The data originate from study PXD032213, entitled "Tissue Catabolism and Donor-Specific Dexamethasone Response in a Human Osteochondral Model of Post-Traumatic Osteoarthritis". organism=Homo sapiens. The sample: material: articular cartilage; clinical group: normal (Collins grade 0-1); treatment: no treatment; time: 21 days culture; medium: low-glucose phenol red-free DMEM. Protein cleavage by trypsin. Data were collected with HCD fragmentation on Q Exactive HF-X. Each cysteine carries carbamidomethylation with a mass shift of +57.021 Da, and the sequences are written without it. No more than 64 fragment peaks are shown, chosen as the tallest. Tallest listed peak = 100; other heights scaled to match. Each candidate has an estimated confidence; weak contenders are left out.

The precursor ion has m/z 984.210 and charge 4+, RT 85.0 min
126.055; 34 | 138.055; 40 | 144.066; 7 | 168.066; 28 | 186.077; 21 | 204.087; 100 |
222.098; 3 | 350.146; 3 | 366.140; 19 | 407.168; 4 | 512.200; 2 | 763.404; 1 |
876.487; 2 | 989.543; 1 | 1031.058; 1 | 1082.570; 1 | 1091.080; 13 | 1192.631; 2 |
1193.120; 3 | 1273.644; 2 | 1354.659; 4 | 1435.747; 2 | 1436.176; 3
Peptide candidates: unidentified
Measured neutral mass: 3932.811 Da